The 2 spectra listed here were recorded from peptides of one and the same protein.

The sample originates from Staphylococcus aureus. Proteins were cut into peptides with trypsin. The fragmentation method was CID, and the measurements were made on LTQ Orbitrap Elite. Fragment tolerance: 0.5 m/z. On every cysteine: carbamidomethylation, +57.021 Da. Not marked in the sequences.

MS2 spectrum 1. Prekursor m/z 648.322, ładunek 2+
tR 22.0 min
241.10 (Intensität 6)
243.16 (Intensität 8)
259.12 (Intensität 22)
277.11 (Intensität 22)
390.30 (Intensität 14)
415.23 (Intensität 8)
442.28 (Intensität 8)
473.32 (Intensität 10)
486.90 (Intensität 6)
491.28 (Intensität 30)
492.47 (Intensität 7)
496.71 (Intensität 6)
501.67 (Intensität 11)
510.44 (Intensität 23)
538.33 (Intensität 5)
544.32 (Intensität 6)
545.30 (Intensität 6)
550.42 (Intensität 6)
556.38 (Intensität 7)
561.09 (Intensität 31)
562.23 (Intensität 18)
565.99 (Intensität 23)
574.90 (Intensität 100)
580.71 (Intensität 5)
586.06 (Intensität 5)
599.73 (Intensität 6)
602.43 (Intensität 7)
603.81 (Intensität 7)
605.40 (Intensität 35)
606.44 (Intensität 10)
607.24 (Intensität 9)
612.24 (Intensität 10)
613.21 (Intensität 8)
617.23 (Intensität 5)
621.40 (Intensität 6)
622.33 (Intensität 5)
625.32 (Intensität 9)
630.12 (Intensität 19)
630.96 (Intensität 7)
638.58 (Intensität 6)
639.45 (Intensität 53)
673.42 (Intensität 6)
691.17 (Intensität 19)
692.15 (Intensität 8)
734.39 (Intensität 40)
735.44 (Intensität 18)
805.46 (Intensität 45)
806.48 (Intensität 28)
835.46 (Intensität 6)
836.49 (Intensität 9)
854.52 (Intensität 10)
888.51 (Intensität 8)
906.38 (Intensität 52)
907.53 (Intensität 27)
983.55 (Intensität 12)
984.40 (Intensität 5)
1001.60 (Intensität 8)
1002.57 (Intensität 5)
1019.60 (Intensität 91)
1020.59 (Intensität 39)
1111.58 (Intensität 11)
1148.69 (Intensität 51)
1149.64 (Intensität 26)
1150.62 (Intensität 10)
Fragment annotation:
574.90: b10 2+
1019.60: b9
639.45: parent-H2O 2+
906.38: b8
1148.69: b10
805.46: b7
734.39: b6
1020.59: b9 iso1
605.40: b5
491.28: y4
806.48: b7 iso1
907.53: b8 iso1
1149.64: b10 iso1
510.44: b9 2+
259.12: y2-H2O
277.11: y2
735.44: b6 iso1
390.30: y3
983.55: y8
1111.58: y9
606.44: b5 iso1
473.32: y4-H2O
854.52: y7
836.49: y7-H2O
1001.60: b9-H2O
888.51: b8-H2O
442.28: b4
492.47: y4 iso1
556.38: y9 2+
544.32: y5-H2O
673.42: y6-H2O
984.40: y8 iso1
Candidates:
1. LAKEYEATLEE (almost certain)

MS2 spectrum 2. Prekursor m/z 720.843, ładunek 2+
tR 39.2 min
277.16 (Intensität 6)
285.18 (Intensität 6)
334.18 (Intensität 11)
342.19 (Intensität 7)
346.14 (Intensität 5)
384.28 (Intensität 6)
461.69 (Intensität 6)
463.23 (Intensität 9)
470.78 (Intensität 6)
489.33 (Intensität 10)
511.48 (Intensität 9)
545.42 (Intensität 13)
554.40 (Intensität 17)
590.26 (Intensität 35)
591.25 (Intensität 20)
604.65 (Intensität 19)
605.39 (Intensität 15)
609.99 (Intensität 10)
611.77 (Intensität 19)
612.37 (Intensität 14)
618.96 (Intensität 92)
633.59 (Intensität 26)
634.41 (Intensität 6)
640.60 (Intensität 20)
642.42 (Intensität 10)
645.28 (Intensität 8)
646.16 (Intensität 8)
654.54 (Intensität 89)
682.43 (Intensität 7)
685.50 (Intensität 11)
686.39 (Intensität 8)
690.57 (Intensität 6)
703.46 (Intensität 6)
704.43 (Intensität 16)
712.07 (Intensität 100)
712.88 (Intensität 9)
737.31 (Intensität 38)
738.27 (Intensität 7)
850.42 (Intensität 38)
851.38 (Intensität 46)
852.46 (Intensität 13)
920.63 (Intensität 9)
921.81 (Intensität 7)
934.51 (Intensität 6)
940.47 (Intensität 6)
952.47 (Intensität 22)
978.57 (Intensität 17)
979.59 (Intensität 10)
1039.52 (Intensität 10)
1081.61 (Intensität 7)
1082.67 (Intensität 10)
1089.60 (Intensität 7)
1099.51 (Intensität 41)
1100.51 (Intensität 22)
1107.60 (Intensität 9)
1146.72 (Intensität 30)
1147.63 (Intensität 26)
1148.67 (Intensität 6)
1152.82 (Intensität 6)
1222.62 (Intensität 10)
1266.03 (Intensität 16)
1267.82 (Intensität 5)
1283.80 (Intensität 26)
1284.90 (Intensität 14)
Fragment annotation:
712.07: parent-H2O 2+
618.96: b10 2+
654.54: b11 2+
851.38: b7
1099.51: b9
850.42: y7
737.31: y6
590.26: y5
1100.51: b9 iso1
952.47: b8
591.25: b5
611.77: y10 2+
978.57: y8
554.40: y9 2+
704.43: b6
545.42: y9-H2O 2+
852.46: b7 iso1
685.50: y11 2+
334.18: b3
979.59: y8 iso1
1222.62: y10
489.33: y4
463.23: b4
1107.60: y9
1089.60: y9-H2O
1081.61: b9-H2O
342.19: y3
738.27: y6 iso1
934.51: b8-H2O
Candidates:
1. AFDEKLFTFHAD (almost certain)

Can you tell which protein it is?
Albumin (ALB, P02769, Bos taurus).

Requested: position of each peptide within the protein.
LAKEYEATLEE (372-382), AFDEKLFTFHAD (524-535).

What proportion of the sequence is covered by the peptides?
23 of 607 amino acid residues (4%).